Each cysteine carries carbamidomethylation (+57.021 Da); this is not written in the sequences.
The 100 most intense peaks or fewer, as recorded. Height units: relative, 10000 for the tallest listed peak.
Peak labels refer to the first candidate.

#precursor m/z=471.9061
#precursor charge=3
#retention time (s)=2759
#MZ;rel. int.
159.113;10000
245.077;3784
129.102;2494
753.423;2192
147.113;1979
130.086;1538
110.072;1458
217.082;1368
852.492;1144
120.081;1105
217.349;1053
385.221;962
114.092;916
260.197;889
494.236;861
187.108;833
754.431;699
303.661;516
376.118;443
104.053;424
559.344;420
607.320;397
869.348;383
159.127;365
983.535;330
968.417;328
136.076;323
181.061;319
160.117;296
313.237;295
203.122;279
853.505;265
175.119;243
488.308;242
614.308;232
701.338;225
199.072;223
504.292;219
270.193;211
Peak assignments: 147.11 y1, 260.20 y2, 488.31 y4, 559.34 y5, 753.42 y7, 852.49 y8, 983.54 y9, 614.31 y11++, 187.11 b2, 129.10 y1-H2O, 130.09 y1-NH3, 159.11 a2, 217.08 DE-CO internal, 245.08 DE internal, 376.12 DEM internal, 104.05 immonium M, 110.07 immonium H, 160.12 a2 13C, 754.43 y7 13C
Sequence: SVDEMVGHAEVLK, confident, 99%
Molecular formula: C60H100N16O21S
Mass error: -0.3 ppm
Explained intensity: 76%
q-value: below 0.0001
Source protein: Glutamate synthase large subunit (gltB, A0AAX1K0V6)
Protein positions: 1156-1168
Protein's organism: Streptococcus mutans
Measured neutral mass: 1412.696 Da

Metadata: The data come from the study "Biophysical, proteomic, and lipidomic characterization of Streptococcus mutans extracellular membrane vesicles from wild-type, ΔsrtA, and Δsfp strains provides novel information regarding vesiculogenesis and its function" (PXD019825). Sample organism: Streptococcus mutans serotype C. Conditions of this sample: material: cytoplasmic membrane; medium: Terleckyj defined medium; genotype: wild type. Cleavage enzyme: trypsin. Run on Q Exactive HF.